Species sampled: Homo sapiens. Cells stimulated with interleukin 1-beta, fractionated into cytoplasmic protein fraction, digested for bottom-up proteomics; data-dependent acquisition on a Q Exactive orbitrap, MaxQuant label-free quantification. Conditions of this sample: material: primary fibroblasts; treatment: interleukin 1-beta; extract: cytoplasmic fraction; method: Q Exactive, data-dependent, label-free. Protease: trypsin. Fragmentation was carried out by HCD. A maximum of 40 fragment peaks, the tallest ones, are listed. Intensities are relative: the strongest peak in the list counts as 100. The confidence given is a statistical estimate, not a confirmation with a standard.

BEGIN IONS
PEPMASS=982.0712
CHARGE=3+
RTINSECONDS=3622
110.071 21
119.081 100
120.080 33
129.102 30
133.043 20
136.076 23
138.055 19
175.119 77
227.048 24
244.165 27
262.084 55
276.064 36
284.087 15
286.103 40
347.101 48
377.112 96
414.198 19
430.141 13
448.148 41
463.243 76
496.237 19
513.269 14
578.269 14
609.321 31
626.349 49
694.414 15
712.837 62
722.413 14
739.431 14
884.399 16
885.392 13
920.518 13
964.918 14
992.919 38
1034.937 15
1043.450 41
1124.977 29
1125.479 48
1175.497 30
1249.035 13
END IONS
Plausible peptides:
  TC(+57.02)DAFTYTGC(+57.02)GGNDNNFVSREDC(+57.02)KR (firm)
Theoretical neutral mass: 2943.1970 Da; Intensity explained: 63%; Observed mass: 2943.192 Da; Residues whose order the peaks leave open: T1-C2, G9-C10, G11-D14, N15-E21, C23-K24
Peak assignments:
120.080,immonium F
133.043,immonium C(cam)
136.076,immonium Y
175.119,y1
262.084,b2
276.064,internal C(+57.02)D
347.101,internal C(+57.02)DA
377.112,b3
430.141,b4-H2O
448.148,b4
463.243,y3
578.269,y4
712.837,y11++
884.399,y15++
992.919,y17++
1034.937,y18-NH3++
1043.450,y18++
1124.977,y19++
1125.479,y19++ iso1
1175.497,y20++
1249.035,y21++